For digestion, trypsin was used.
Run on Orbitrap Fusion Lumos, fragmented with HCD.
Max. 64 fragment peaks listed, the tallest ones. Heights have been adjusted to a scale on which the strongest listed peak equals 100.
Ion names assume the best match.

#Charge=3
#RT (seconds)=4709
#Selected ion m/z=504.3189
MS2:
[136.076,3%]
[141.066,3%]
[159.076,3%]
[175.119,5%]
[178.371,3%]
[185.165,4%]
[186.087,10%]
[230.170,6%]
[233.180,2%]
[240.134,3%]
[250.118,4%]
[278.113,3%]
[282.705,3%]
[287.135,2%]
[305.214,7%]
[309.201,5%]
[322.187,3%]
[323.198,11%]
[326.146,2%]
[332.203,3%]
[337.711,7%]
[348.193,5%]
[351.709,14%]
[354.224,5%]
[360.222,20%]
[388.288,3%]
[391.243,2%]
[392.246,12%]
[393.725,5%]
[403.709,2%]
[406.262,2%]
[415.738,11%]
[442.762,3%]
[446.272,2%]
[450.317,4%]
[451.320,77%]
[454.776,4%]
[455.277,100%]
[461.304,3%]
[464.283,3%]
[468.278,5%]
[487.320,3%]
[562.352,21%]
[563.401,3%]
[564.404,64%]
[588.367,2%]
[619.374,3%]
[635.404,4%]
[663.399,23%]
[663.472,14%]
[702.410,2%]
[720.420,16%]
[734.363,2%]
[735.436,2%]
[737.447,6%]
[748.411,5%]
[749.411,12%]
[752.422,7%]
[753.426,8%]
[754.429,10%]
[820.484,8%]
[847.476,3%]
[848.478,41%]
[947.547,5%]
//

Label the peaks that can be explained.
451.32,y1+ +K(+304.21)
564.40,y2+ +I
282.71,y2++
663.47,y3+ +V
392.25,b1+ +(+304.21)-S
562.35,b3+ +LG
663.40,b4+ +T
720.42,b5+ +G
848.48,b6+ +Q
947.55,b7+ +V
487.32,b2-H2O+
702.41,b5-H2O+
635.40,a4+
820.48,a6+
141.07,int. GT-H2O
159.08,int. GT
186.09,int. GQ
287.14,int. TGQ
305.21,cleaved tag

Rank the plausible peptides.
* (+304.21)-SLGTGQVIK(+304.21) (prob. 99%)

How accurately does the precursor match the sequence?
That is an error of -1.8 ppm, since the calculated m/z is 504.3198.

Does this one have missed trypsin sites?
The peptide contains none.

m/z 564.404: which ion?
m/z 564.404 is identified as y2+, representing the last 2 residues (IK), charge 1+.